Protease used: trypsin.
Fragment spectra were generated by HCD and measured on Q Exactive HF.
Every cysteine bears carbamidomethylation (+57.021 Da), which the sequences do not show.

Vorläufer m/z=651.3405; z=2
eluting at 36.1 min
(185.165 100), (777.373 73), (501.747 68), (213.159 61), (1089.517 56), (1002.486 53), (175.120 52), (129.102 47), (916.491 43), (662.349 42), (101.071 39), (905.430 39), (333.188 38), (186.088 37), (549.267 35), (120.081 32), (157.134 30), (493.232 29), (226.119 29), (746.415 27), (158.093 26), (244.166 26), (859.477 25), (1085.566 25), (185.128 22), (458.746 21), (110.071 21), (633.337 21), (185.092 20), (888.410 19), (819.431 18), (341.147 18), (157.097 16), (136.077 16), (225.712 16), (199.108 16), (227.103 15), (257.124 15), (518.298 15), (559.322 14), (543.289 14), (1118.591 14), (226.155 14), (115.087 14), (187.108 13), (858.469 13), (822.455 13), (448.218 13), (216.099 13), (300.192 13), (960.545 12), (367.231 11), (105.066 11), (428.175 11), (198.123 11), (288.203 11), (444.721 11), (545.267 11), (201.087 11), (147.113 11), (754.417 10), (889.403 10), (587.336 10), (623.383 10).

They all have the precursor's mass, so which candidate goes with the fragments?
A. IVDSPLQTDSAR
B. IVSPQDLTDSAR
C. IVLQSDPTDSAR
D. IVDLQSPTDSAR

IVSPQDLTDSAR, choice B. The counts of b and y ions that match are 7 for A, 13 for B, 7 for C and 7 for D.

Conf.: 99%
Assignments: Q immonium 101.071, SP-CO internal 157.097, y1-NH3 158.093, y1 175.120, SP internal 185.092, a2 185.165, VS internal 187.108, PQ-CO internal 198.123, b2 213.159, PQ internal 226.119, b3 300.192, y3 333.188, PQD internal 341.147, SPQD internal 428.175, y4 448.218, y9-NH3++ 493.232, y9++ 501.747, y10++ 545.267, y5 549.267, y6 662.349, y7 777.373, y8-NH3 888.410, y8 905.430, y9 1002.486, y10 1089.517